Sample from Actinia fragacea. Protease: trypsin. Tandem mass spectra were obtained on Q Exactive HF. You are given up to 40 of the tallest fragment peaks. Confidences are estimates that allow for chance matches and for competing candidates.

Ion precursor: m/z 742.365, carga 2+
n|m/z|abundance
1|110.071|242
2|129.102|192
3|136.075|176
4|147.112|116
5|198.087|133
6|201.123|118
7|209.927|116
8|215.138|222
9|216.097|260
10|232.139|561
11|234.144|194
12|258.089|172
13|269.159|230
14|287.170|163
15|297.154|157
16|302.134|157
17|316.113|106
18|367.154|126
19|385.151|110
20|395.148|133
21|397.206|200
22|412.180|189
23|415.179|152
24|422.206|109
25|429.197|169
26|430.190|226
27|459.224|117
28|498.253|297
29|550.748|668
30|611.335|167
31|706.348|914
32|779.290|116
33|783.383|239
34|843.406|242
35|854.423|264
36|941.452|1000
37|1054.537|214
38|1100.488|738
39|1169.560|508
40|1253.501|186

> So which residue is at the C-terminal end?
Lysine (K).

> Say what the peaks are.
147.112: y1, 234.144: y2, 397.206: y3, 498.253: y4, 611.335: y5, 783.383: y7, 854.423: y8, 941.452: y9, 1054.537: y10, 1169.560: y11, 216.097: b3, 430.190: b5, 129.102: y1-H2O, 198.087: b3-H2O, 297.154: b4-H2O, 412.180: b5-H2O, 201.123: int(IS), 215.138: int(IT), 302.134: int(SVD), 136.075: imm(Y)

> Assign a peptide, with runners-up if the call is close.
{"AGSVDISAGDITYSK": "99%"}

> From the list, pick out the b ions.
b3 and b5.

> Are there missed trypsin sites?
No.